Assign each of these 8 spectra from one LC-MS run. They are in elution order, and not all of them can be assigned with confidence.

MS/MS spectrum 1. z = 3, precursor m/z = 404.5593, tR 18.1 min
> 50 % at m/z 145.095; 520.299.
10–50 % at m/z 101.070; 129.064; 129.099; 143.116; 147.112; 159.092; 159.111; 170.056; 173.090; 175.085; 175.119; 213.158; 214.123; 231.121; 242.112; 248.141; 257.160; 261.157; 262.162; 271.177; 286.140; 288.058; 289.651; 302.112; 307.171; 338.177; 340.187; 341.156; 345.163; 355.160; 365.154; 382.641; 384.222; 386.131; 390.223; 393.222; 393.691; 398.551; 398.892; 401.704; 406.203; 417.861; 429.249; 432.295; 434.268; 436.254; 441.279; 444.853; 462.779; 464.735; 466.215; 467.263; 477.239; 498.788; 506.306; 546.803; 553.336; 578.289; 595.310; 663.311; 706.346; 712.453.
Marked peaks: none
Match: not identified

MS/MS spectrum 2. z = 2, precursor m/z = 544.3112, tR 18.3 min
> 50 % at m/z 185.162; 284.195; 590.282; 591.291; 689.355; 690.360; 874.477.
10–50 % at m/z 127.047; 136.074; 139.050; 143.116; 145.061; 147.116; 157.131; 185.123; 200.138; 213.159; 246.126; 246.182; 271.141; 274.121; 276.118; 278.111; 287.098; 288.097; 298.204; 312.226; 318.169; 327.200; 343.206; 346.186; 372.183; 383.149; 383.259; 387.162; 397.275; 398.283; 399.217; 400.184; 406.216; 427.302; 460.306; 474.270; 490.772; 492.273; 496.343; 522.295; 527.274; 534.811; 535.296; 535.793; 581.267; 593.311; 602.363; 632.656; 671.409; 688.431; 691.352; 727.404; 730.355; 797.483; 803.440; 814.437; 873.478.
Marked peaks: 246.18 is y2 | 460.31 is y4 | 688.43 is y6 | 287.10 is b3 | 400.18 is b4 | 671.41 is y6-NH3 | 383.15 is b4-NH3 | 145.06 is a2 | 535.30 is precursor-H2O++ | 535.79 is precursor-NH3++
Match: GDNLGK(carb)TIVK (very low, 30%)

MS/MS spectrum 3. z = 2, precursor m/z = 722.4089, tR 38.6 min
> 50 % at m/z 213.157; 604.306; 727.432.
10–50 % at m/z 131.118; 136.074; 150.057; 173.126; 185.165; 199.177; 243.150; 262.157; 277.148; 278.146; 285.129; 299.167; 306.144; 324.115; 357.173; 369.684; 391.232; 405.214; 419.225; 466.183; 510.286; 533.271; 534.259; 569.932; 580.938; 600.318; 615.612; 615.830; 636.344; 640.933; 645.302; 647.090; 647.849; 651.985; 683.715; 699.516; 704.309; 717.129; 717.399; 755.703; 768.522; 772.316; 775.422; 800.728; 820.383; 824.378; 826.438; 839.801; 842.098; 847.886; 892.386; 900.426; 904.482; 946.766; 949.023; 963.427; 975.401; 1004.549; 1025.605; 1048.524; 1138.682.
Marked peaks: 727.43 is y7 | 1025.61 is y10 | 1138.68 is y11 | 306.14 is b2 | 419.23 is b3 | 533.27 is b4 | 604.31 is b5 | 717.40 is b6 | 278.15 is a2 | 391.23 is a3 | 136.07 is immonium Y
Match: (carb)-YVINAIPPTLTAK (very low, 30%)

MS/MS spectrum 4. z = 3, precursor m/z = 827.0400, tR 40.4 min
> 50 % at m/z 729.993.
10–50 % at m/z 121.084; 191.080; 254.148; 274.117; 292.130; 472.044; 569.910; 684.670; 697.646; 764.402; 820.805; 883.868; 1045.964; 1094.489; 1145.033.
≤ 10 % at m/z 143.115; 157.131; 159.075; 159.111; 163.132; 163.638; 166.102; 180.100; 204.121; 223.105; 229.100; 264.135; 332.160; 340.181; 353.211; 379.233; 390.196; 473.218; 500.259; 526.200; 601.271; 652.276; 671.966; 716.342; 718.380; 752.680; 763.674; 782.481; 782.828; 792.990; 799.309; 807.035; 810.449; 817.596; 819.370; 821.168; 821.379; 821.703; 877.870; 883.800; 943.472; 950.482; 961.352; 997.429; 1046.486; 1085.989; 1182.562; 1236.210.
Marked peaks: 997.43 is y16++ | 1045.96 is y17++ | 697.65 is y17+++ | 1094.49 is y18++ | 729.99 is y18+++ | 1145.03 is y19++ | 763.67 is y19+++ | 191.08 is b1 | 292.13 is b2 | 1085.99 is y18-NH3++ | 274.12 is b2-H2O | 264.14 is a2 | 821.38 is precursor-NH3+++
Match: (carb)-FTPPLEDSC(cam)FHYGFNSNYLK (low, 40%)

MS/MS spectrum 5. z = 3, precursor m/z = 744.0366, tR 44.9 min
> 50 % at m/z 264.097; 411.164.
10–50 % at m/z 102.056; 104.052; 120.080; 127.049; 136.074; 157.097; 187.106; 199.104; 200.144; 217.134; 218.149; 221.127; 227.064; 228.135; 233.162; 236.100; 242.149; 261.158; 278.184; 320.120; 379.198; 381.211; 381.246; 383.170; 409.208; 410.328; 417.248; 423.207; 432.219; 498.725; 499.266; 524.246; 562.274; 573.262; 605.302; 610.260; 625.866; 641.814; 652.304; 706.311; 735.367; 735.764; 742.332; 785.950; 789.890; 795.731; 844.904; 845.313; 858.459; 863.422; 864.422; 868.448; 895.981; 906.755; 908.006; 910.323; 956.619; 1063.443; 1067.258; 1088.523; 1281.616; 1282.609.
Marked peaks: 218.15 is y2 | 735.37 is y7 | 863.42 is y8 | 432.22 is y8++ | 1281.62 is y12 | 789.89 is y15++ | 264.10 is b2 | 411.16 is b3 | 524.25 is b4 | 652.30 is b5 | 423.21 is y8-H2O++ | 844.90 is y16-H2O++ | 236.10 is a2 | 383.17 is a3 | 228.14 is int. VQ | 233.16 is int. FI-CO | 242.15 is int. IQ | 261.16 is int. FI | 320.12 is int. FGD | 104.05 is immonium M | 120.08 is immonium F | 136.07 is immonium Y | 1282.61 is y12 M+1
Match: (carb)-GYFIQPTVFGDVQDGMTIAK (low, 40%)

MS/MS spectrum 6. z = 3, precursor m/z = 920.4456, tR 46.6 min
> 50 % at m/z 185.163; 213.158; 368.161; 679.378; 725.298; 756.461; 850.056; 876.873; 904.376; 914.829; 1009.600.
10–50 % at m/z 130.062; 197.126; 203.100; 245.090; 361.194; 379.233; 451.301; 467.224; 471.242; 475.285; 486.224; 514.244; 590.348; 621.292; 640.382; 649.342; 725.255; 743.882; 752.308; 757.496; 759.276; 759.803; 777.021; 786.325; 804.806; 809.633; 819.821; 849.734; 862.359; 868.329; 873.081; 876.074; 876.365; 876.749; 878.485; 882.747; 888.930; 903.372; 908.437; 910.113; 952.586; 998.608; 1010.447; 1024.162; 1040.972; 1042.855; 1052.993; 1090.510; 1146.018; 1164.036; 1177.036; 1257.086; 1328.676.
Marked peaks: 475.29 is y5 | 756.46 is y8 | 952.59 is y10 | 1009.60 is y11 | 590.35 is y13++ | 888.93 is y18++ | 1040.97 is y21++ | 1090.51 is y22++ | 1164.04 is y23++ | 849.73 is y25+++ | 213.16 is b2 | 679.38 is b6 | 185.16 is a2 | 368.16 is int. GYF | 467.22 is int. VGYF
Match: IVGYFVSGC(cam)DPSIM(ox)GIGPVPAISGALK plus a calcium ion in place of two protons (+37.947 Da), site not determined (low, 40%)

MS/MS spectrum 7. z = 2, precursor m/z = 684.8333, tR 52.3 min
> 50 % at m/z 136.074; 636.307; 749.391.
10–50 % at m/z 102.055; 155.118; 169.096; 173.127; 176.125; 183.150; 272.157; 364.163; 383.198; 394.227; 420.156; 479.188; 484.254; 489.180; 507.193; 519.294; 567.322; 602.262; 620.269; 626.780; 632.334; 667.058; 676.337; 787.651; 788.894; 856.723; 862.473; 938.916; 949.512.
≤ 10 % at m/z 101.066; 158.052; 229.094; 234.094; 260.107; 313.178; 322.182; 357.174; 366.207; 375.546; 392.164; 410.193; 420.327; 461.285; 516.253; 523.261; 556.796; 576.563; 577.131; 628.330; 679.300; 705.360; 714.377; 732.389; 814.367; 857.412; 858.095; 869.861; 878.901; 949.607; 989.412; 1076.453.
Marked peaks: 322.18 is y2 | 636.31 is y5 | 749.39 is y6 | 862.47 is y7 | 949.51 is y8 | 556.80 is y9++ | 420.16 is b3 | 507.19 is b4 | 620.27 is b5 | 489.18 is b4-H2O | 602.26 is b5-H2O | 392.16 is a3 | 357.17 is int. INE | 102.06 is immonium E | 136.07 is immonium Y
Match: C(pyrocam)LYSLINEAFR (medium, 70%)

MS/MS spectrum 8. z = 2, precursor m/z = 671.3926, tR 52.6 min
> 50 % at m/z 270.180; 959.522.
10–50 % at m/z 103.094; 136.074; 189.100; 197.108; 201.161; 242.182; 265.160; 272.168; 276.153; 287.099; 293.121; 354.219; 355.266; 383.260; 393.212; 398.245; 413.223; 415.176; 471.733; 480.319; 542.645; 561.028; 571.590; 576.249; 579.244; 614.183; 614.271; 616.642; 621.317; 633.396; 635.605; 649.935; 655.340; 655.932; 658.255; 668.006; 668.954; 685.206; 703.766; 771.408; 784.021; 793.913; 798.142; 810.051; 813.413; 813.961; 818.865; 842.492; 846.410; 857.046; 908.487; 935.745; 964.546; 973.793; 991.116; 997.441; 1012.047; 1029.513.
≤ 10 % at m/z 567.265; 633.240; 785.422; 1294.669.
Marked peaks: none
Match: unknown

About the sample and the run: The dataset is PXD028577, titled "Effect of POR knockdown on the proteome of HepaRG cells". Source species: Homo sapiens. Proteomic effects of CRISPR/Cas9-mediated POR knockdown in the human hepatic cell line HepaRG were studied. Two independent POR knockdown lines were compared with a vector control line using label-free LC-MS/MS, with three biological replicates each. Sample conditions: strain: HepaRG; material: differentiated HepaRG cells; genotype: vector control. Peptides were generated by digestion with trypsin. The mass spectrometer used for acquisition was 6550 iFunnel Q-TOF LC/MS.